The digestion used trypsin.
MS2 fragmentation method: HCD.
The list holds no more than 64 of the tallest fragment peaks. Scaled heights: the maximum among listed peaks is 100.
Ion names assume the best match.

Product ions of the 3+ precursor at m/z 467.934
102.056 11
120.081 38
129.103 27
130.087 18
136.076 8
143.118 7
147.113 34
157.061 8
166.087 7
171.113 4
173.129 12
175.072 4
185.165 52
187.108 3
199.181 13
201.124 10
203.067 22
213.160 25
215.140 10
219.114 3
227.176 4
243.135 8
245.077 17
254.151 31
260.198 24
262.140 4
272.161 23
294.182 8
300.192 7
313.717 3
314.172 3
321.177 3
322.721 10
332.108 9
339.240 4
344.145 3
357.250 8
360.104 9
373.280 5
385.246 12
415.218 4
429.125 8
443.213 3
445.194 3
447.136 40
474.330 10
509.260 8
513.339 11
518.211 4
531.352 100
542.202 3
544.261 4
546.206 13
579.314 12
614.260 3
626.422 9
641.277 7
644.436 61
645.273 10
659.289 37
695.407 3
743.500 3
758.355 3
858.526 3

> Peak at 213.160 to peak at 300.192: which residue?
The step is 87.032; serine (S) has residue mass 87.032 and matches it.

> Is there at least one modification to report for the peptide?
Negative.

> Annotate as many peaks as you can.
y1 147.11, y2 260.20, y3 373.28, y4 474.33, y5 531.35, y6 644.44, y6++ 322.72, y7 743.50, y8 858.53, b2 213.16, b3 300.19, b4 415.22, b5 544.26, b6 659.29, b7 758.36, y1-H2O 129.10, y1-NH3 130.09, y5-H2O 513.34, y6-H2O 626.42, y6-H2O++ 313.72, b6-H2O 641.28, a2 185.17, LG-CO internal 143.12, LG internal 171.11, IS-CO internal 173.13, SD-CO internal 175.07, LL-CO internal 199.18, IS internal 201.12, SD internal 203.07, TL internal 215.14, LL internal 227.18, DE internal 245.08, LGT-H2O internal 254.15, LGT internal 272.16, SDE internal 332.11, EDV internal 344.15, DED internal 360.10, LGTL internal 385.25, ISDE internal 445.19, SDED internal 447.14, imm. E 102.06

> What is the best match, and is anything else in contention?
VISDEDVLGTLLK
Estimated probability: 99%

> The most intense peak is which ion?
What appears at m/z 531.352 is y5, namely the last 5 residues (GTLLK), charge 1+.